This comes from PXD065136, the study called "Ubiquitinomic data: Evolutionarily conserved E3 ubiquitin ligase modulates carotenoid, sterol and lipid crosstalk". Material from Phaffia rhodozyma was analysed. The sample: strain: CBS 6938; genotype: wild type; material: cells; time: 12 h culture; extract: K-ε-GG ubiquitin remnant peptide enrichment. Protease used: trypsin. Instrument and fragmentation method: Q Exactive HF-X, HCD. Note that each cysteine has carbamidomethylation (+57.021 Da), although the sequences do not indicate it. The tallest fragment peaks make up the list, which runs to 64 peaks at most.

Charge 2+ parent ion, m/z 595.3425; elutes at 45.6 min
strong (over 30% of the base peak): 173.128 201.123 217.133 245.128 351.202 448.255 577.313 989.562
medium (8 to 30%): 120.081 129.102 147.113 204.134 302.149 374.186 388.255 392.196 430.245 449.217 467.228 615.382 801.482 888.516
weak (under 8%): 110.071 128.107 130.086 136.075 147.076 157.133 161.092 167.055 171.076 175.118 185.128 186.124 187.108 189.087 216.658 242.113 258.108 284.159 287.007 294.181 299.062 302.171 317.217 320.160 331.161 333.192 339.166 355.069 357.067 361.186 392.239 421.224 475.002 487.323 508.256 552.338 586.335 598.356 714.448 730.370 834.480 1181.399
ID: TVTSSVQVAGIK, probability 0.80 / TVTSSVQVAIGK, probability 0.15
The order of two neighbouring residues is in doubt.
Precursor neutral mass: 1188.670 Da
Fragment matches, taking the likeliest candidate: 173.13 -> a2+; 989.56 -> y10+; 201.12 -> b2+; 888.52 -> y9+; 129.10 -> y1-H2O+; 801.48 -> y8+; 147.11 -> y1+; 388.26 -> y4+; 615.38 -> y6+; 487.32 -> y5+; 714.45 -> y7+; 317.22 -> y3+; 302.17 -> b3+; 130.09 -> y1-NH3+; 586.34 -> precursor-H2O++; 598.36 -> y6-NH3+; 284.16 -> b3-H2O+; 392.24 -> y8-H2O++